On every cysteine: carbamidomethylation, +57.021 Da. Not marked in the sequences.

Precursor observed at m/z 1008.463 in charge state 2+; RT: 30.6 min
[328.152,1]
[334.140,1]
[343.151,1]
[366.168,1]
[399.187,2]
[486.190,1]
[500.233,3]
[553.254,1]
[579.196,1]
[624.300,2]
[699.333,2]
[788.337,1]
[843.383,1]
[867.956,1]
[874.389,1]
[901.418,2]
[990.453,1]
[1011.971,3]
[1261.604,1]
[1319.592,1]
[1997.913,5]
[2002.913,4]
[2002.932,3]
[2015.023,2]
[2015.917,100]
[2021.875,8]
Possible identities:
1. APTETAQGSGELSYGSFDAK (confidence 0.90)
Modified residues: none; Molecular formula: C86H130N22O34; Calculated monoisotopic mass: 2014.9120 Da; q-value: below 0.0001; From protein: TonB-dependent receptor (CCNA_01585, A0A0H3C7T0); Protein positions: 164-183; Precursor neutral mass: 2014.911 Da
Peak identities: b4 = 399.187; b5 = 500.233; b6-H2O = 553.254; y6 = 624.300; b7 = 699.333; b9 = 843.383; y8 = 874.389; p = 2015.917

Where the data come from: The sample analysed here came from Caulobacter vibrioides NA1000. Sample conditions: strain: NA1000; material: whole cells. Protein cleavage by trypsin. The instrument in this experiment was timsTOF Pro.